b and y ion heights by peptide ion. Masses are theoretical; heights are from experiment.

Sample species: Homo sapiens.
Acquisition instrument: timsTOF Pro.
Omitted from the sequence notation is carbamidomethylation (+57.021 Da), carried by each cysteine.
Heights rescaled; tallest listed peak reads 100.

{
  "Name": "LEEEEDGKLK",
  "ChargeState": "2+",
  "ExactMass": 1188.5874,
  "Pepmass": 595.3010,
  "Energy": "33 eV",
  "msms": {"243.134": [67, "b2"], "260.197": [39, "y2"], "372.177": [27, "b3"], "388.292": [47, "y3"], "445.313": [100, "y4"], "501.219": [16, "b4"], "560.340": [67, "y5"], "689.383": [55, "y6"], "818.425": [43, "y7"], "930.405": [45, "b8"], "947.468": [83, "y8"], "1043.489": [9, "b9"], "1076.511": [39, "y9"]}
}

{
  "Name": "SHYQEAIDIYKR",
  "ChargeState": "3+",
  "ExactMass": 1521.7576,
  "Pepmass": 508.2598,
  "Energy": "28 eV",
  "msms": {"225.098": [35, "b2"], "303.214": [25, "y2"], "323.135": [28, "b5++"], "347.698": [39, "y5++"], "388.162": [51, "b3"], "404.240": [20, "y6++"], "439.758": [25, "y7++"], "466.277": [90, "y3"], "472.709": [29, "b8++"], "516.220": [100, "b4"], "568.309": [15, "y9++"], "579.361": [67, "y4"], "645.263": [71, "b5"], "649.841": [25, "y10++"], "694.388": [100, "y5"], "716.300": [51, "b6"], "807.472": [25, "y6"], "878.509": [13, "y7"], "944.411": [17, "b8"], "1007.552": [29, "y8"]}
}

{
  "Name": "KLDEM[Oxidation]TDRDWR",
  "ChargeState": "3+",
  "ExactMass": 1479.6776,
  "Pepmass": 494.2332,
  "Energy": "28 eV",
  "msms": {"242.186": [7, "b2"], "316.667": [10, "y4++"], "361.198": [100, "y2"], "374.180": [18, "y5++"], "424.704": [22, "y6++"], "425.187": [9, "b7++"], "476.225": [6, "y3"], "486.256": [4, "b4"], "498.222": [16, "y7++"], "560.751": [11, "b9++"], "562.743": [25, "y8++"], "620.257": [16, "y9++"], "632.326": [10, "y4"], "653.790": [12, "b10++"], "676.799": [56, "y10++"], "747.353": [3, "y5"], "848.401": [9, "y6"]}
}

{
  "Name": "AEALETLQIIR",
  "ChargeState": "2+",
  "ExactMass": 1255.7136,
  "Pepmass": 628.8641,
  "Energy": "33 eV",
  "msms": {"272.124": [77, "b3"], "385.208": [90, "b4"], "401.287": [100, "y3"], "514.251": [87, "b5"], "529.346": [98, "y4"], "743.477": [83, "y6"], "872.520": [67, "y7"], "1056.641": [60, "y9"]}
}

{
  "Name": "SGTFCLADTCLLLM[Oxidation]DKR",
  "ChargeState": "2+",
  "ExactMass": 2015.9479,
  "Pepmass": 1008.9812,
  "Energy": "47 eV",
  "msms": {"246.108": [49, "b3"], "393.177": [100, "b4"], "418.241": [82, "y3"], "553.208": [26, "b5"], "678.360": [40, "y5"], "737.329": [26, "b7"], "791.444": [77, "y6"], "852.356": [55, "b8"], "953.403": [13, "b9"], "1226.518": [15, "b11"], "1280.634": [18, "y10"], "1351.671": [43, "y11"]}
}

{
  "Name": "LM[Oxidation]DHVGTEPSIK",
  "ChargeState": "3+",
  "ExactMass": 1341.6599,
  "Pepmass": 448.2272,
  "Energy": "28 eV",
  "msms": {"260.197": [81, "y2"], "347.229": [34, "y3"], "376.154": [25, "b3"], "444.282": [97, "y4"], "484.264": [47, "y9++"], "513.213": [62, "b4"], "573.324": [57, "y5"], "612.281": [18, "b5"], "615.295": [43, "y11++"], "669.302": [19, "b6"], "674.372": [30, "y6"], "731.393": [100, "y7"], "770.350": [19, "b7"], "830.462": [53, "y8"], "899.393": [38, "b8"]}
}